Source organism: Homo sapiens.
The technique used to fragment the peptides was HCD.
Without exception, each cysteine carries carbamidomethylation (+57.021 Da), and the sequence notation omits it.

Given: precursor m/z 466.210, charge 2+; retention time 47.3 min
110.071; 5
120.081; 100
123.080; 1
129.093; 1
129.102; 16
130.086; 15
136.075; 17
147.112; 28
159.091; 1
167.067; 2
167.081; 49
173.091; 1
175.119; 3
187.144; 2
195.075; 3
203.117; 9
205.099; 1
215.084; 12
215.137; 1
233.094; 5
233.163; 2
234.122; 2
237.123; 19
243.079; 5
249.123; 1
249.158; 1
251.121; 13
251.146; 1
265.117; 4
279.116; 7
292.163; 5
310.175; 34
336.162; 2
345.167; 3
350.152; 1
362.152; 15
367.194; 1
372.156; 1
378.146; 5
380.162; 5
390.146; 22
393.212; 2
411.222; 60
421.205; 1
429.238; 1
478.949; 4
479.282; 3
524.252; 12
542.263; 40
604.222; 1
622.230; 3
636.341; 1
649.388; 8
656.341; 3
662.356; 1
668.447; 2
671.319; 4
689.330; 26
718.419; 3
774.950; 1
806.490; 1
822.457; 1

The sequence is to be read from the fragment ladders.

For precursor m/z 466.210 and charge 2+: neutral mass 930.405 Da.

y series, reading in from the C-terminus, initial value water plus a proton (19.018):
y1 147.112: +128.094 = K
y2 310.175: +163.063 = Y
y3 411.222: +101.047 = T
y4 542.263: +131.041 = M
y5 689.330: +147.067 = F
Step from the final y ion to the whole peptide (MH+): 242.08 = a gap that could be N + Q

b ladder as read from the N-terminus, with a proton (1.007) as the base:
b? 243.079: +242.072 = unidentified residues
b? 390.146: +147.067 = F
b? 622.230: +232.084 = a gap that could be M + T
Remaining mass between the last b ion and MH+ - H2O: 291.17 = a gap that could be K + Y

Result: [242.072]FMTYK, incomplete where a mass is shown.

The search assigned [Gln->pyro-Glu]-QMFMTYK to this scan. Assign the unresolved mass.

[Gln->pyro-Glu]-QM weighs 242.073, for the gap of 242.072.
Whole peptide: calculated 930.398 Da, measured 930.405.

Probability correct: 90%
Ions assigned:
imm. F: 120.081
y1-H2O: 129.102
y1-NH3: 130.086
imm. Y: 136.075
y1: 147.112
MT-CO internal: 205.099
a2: 215.084
MT internal: 233.094
TY-CO internal: 237.123
b2: 243.079
MF-CO internal: 251.121
TY internal: 265.117
MF internal: 279.116
y2-H2O: 292.163
y2: 310.175
y5-H2O(2+): 336.162
y5(2+): 345.167
a3: 362.152
FMT internal: 380.162
b3: 390.146
y3-H2O: 393.212
y3: 411.222
y4-H2O: 524.252
y4: 542.263
b5-H2O: 604.222
b5: 622.230
y5-H2O: 671.319
y5: 689.330